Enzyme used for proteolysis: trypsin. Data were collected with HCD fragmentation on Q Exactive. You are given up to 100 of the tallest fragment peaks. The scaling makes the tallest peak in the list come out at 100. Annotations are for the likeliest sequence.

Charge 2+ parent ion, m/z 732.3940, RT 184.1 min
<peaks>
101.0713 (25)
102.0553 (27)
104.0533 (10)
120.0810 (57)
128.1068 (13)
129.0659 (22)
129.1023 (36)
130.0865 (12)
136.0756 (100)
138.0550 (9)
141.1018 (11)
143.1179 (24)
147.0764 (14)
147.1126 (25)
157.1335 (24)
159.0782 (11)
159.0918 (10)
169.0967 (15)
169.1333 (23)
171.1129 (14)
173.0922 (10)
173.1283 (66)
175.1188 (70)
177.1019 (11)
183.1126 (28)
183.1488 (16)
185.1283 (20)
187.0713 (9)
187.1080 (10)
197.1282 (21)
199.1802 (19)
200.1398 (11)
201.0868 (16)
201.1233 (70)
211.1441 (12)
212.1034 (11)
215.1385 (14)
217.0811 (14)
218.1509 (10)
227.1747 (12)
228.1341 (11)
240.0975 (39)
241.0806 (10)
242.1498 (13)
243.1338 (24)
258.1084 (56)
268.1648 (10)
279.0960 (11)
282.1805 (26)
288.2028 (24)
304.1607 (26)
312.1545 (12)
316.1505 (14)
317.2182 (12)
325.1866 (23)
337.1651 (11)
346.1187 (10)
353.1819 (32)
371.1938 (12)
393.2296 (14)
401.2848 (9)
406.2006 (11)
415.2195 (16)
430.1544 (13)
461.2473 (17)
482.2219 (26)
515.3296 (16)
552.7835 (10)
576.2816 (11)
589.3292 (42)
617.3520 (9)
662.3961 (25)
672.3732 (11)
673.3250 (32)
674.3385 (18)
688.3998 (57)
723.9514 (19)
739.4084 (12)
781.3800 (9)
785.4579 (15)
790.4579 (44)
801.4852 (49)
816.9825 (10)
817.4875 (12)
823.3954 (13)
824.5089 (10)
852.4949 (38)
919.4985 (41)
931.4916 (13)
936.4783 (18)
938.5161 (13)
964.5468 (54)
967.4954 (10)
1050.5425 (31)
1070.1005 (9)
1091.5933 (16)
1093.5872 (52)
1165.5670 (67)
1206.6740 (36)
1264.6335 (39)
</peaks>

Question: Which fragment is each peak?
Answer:
101.0713: Q immonium
102.0553: a1
136.0756: Y immonium
175.1188: y1
240.0975: b2-H2O
241.0806: b2-NH3
258.1084: b2
288.2028: y2
353.1819: b3-H2O
371.1938: b3
406.2006: internal IEY
482.2219: b4-H2O
589.3292: y5
688.3998: y6
801.4852: y7
964.5468: y8
1093.5872: y9
1206.6740: y10

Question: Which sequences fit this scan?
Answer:
#1 EQIEYLVTEAIR, high
Likely co-fragmented peptide: VTVDMEQFNLLR/2 at m/z 732.88, with b2 201.1233, y3 401.2848, b4 415.2195, y4 515.3296, y5 662.3961, y6 790.4579, y7 919.4985, y8 1050.5425, y9 1165.5670, y10 1264.6335